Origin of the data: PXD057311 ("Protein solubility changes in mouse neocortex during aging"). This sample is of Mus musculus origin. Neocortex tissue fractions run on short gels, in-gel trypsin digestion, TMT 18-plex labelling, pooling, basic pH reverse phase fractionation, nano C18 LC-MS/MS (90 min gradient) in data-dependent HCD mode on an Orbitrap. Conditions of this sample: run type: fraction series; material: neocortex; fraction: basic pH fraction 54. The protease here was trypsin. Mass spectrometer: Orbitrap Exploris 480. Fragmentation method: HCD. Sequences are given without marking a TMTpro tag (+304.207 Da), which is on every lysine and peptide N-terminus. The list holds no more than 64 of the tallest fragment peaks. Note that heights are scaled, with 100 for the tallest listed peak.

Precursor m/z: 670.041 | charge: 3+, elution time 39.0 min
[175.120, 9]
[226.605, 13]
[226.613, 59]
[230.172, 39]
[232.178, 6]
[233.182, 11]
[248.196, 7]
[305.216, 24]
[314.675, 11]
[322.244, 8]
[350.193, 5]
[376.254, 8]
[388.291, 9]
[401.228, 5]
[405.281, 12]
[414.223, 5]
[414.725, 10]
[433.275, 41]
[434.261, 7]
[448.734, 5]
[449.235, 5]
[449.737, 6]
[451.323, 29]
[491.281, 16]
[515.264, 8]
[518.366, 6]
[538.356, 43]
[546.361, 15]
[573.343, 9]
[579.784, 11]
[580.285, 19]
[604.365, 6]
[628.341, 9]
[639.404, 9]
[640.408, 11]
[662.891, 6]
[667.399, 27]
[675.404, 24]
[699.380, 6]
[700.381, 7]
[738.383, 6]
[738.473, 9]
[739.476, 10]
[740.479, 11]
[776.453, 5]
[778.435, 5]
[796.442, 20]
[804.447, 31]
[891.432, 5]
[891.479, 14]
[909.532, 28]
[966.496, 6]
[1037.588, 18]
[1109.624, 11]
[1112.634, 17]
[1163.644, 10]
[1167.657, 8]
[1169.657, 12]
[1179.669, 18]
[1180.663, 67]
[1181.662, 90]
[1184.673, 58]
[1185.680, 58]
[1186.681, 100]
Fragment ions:
* 305.216 = whole tag
* 314.675 = b_3^2
* 350.193 = b_4^2
* 376.254 = b_1
* 414.223 = b_5^2
* 448.734 = b_6-H2O^2
* 449.235 = b_6-H2O^2+i
* 451.323 = y_1
* 491.281 = b_2
* 538.356 = y_2
* 628.341 = b_3
* 639.404 = y_3
* 699.380 = b_4
* 738.473 = y_4
Peptide matches: {"ADHAQSNEIVTSK": "99%"}
Formula: C73[13C]14H144N20[15N]4O29
Share of listed intensity explained: 16%
Bond coverage: 9 of 12
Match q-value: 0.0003
Species: Mus musculus